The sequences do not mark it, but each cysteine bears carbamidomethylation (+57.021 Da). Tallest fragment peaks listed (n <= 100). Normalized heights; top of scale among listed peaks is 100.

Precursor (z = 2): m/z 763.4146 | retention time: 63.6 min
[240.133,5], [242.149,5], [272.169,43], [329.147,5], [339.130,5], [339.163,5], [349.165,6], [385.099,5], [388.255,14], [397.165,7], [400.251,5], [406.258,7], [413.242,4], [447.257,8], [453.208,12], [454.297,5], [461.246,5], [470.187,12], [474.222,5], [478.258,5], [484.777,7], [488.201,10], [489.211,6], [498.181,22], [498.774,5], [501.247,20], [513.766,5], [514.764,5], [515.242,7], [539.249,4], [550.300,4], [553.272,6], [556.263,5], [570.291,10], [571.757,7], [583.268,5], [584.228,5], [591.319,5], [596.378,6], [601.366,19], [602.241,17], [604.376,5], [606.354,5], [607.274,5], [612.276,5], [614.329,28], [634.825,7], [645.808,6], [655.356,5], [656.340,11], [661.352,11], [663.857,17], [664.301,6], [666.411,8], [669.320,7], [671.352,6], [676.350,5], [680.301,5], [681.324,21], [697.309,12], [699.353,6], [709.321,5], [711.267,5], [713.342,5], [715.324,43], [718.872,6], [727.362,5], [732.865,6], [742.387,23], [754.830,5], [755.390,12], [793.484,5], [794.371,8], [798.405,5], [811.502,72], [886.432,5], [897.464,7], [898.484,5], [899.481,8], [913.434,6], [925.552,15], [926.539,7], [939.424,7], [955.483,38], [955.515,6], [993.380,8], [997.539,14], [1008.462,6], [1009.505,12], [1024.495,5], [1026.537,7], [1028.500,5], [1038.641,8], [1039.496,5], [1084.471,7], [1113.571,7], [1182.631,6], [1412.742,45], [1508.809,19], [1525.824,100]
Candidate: LSN(deam)GDLNPINVQIK
Estimated probability: 0.95
Runners-up: nothing close
Mods: deamidation on N3
Mass error: -0.1 ppm
Matched intensity: 34%
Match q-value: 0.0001
Protein's organism: Flavobacterium johnsoniae
Observed mass: 1524.815 Da
Residues the ladder does not order: S2-D5, P8-I9, Q12-K14
Fragment assignments: [(388.255, "y3"), (406.258, "y7++"), (470.187, "b5-H2O"), (488.201, "b5"), (583.268, "b6-H2O"), (601.366, "y5"), (697.309, "b7-H2O"), (715.324, "b7"), (794.371, "b8-H2O"), (811.502, "y7"), (925.552, "y8"), (1038.641, "y9"), (1039.496, "b10"), (1412.742, "y13"), (1525.824, "parent")]

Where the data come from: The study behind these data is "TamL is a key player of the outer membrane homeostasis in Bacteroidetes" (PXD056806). Organism: Flavobacterium johnsoniae. Sample details: medium: CYE medium. Peptides were produced with trypsin as the protease. These spectra were measured on timsTOF Pro.